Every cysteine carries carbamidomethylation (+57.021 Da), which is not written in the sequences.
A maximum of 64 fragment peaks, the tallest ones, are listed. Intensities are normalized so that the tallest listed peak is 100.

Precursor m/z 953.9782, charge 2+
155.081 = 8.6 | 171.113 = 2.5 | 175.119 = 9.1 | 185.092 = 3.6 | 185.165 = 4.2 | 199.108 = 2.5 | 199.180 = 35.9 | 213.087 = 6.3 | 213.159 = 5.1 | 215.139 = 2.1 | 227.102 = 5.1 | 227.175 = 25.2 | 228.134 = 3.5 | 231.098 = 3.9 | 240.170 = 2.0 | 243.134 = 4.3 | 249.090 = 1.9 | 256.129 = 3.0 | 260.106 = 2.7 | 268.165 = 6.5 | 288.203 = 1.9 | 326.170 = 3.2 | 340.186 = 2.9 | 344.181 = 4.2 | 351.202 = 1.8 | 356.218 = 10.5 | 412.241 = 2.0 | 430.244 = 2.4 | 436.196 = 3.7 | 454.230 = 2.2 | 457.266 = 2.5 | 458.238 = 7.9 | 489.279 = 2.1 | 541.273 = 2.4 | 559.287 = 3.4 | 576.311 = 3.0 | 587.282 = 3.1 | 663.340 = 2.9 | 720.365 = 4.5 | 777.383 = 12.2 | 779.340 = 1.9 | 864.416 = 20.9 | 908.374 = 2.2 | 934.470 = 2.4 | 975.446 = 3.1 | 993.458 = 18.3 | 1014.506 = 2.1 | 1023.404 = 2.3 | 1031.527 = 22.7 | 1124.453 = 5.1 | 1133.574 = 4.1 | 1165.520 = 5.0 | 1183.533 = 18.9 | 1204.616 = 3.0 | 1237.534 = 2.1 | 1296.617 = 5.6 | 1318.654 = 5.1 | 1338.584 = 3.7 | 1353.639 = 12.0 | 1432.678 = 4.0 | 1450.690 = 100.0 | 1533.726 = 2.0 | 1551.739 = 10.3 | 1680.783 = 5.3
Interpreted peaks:
m/z 155.081: internal PG
m/z 171.113: internal GL
m/z 175.119: y1
m/z 199.108: internal TP
m/z 199.180: a2
m/z 213.087: internal ET-18
m/z 215.139: internal IE-28
m/z 227.175: b2
m/z 228.134: internal NI
m/z 231.098: internal ET
m/z 243.134: internal IE
m/z 256.129: internal TPG
m/z 268.165: internal PGL
m/z 288.203: y2
m/z 326.170: internal IET-18
m/z 344.181: internal IET
m/z 356.218: b3
m/z 457.266: b4
m/z 458.238: internal PGLW[+3.9949]
m/z 489.279: y4
m/z 559.287: y5-17
m/z 576.311: y5
m/z 587.282: internal PGLW[+3.9949]E
m/z 663.340: y6
m/z 720.365: y7
m/z 777.383: y8
m/z 864.416: y9
m/z 975.446: y10-18
m/z 993.458: y10
m/z 1165.520: y11-18
m/z 1183.533: y11
m/z 1296.617: y12
m/z 1353.639: y13
m/z 1432.678: y14-18
m/z 1450.690: y14
m/z 1533.726: y15-18
m/z 1551.739: y15
m/z 1680.783: y16
Potential peptides:
1. IIETPGLW[+3.9949]ESGGSSSNIR	high, 90%
Modifications: oxidation to kynurenine on W8 | Formula: C81H131N23O30 | Monoisotopic mass: 1905.9432 Da | Backbone bonds with an ion: 15 of 17 | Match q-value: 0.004 | Protein's organism: Spodoptera frugiperda | Measured neutral mass: 1905.942 Da | Residues the ladder does not order: S15-N16

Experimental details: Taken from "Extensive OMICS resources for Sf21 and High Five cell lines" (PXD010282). Species listed for the study: Spodoptera frugiperda and Trichoplusia ni. Sample conditions: strain: Sf21; material: cells; extract: tryptic peptides, high pH reversed-phase prefractionated; method: MaxQuant Andromeda peak list, HCD FTMS. Protein cleavage by trypsin. Peaks come from MaxQuant's processed lists, in which most multiply charged fragments are given as 1+.